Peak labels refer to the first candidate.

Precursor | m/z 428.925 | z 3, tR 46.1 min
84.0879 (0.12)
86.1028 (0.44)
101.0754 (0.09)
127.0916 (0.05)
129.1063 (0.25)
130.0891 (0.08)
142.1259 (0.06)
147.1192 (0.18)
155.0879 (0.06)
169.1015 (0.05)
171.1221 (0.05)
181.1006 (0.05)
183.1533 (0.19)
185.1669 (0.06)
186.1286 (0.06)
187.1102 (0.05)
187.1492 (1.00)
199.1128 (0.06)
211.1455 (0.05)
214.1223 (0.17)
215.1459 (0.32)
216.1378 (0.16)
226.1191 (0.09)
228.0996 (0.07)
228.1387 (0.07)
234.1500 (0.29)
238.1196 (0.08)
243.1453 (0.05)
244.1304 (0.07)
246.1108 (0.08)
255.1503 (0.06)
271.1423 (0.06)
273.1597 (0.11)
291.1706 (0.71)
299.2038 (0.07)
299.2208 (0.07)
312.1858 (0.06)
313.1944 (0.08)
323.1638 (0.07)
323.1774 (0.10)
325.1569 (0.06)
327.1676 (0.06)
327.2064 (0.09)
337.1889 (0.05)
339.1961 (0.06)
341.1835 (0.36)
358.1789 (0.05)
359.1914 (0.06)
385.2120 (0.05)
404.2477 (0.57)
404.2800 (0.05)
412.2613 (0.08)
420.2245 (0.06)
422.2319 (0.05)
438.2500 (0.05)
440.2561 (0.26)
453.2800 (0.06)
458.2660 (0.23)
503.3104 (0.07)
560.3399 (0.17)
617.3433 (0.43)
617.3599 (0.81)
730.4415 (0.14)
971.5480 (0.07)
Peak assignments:
y2 +SK	234.1500
y3 +G	291.1706
y4 +I	404.2477
y5 +V	503.3104
y6 +G	560.3399
y7 +G	617.3599
y8 +I	730.4415
y11 +SGP	971.5480
b2 +TI	215.1459
b5 +VSG	458.2660
y1-NH3	130.0891
y2-H2O	216.1378
y3-H2O	273.1597
b5-H2O	440.2561
a2	187.1492
VS internal	187.1102
PI internal	211.1455
GGV internal	214.1223
VSG-H2O internal	226.1191
VSG internal	244.1304
IGGV internal	327.2064
VSGP internal	341.1835
Leading candidate: TIVSGPIGGVIGSK
Confidence: 0.99
Mods: none
Elemental formula: C57H101N15O18
Monoisotopic mass: 1283.7449 Da
Explained intensity: 60%
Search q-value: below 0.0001
Order not fixed by the main ion series: T1-I2, S4-G5, S13-K14

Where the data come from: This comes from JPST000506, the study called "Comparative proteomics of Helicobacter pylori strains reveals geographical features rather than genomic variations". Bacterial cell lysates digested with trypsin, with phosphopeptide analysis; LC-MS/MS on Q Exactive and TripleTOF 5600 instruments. The sample: organism: Helicobacter pylori. Digestion: trypsin.